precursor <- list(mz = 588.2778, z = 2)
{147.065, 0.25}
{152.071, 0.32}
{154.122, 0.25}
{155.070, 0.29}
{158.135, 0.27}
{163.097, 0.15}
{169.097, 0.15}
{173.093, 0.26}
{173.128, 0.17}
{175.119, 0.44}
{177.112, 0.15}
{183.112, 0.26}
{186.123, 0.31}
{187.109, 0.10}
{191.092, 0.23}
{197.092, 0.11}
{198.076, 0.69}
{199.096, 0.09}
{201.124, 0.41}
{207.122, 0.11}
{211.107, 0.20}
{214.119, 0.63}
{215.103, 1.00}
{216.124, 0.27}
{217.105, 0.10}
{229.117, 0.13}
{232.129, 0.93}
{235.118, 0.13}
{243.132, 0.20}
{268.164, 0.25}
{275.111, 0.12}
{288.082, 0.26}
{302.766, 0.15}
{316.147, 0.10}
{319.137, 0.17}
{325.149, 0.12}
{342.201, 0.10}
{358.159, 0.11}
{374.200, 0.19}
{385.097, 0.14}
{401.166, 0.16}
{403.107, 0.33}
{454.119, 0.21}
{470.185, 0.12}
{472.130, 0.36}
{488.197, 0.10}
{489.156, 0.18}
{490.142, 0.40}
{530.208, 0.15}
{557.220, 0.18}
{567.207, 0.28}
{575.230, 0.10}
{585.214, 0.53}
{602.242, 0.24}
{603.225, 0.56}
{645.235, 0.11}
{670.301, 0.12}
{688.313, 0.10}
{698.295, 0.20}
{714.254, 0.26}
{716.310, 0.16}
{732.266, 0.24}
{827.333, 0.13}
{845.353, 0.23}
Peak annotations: 173.128 is a2 | 183.112 is b2-H2O | 201.124 is b2 | 214.119 is y2-H2O | 215.103 is y2-NH3 | 232.129 is y2 | 288.082 is int(DN(+0.98)G) | 316.147 is b3 | 342.201 is int(IEV) | 358.159 is int(DIE) | 401.166 is int(N(+0.98)GDI) | 403.107 is int(DN(+0.98)GD) | 470.185 is b5-H2O | 488.197 is b5 | 575.230 is a6 | 585.214 is b6-H2O | 603.225 is b6 | 688.313 is a7 | 698.295 is b7-H2O | 716.310 is b7 | 827.333 is b8-H2O | 845.353 is b8
Interpretation: ISDN(+0.98)GDIEVNV
Confidence in the match: fairly high, 95%
Modifications: deamidation on N4; Mass error: +4.8 ppm; Explained intensity: 42%; Cleavages seen: 7 of 10; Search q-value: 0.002; Source protein: Uncharacterized protein (CHLRE_02g093650v5, A8I9I9); Neutral mass: 1174.541 Da; Stretches of unproven order: I1-S2, N4-G5, N10-V11

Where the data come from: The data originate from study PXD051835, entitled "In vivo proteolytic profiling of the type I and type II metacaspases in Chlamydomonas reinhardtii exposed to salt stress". The sample comes from Chlamydomonas reinhardtii. Experimental condition: material: cells; extract: N-terminal peptides enriched by strong cation exchange; mix: wild type (light label) and metacaspase mutant (heavy label). The enzyme used for digestion was trypsin. Recorded with HCD fragmentation (instrument: Q Exactive HF).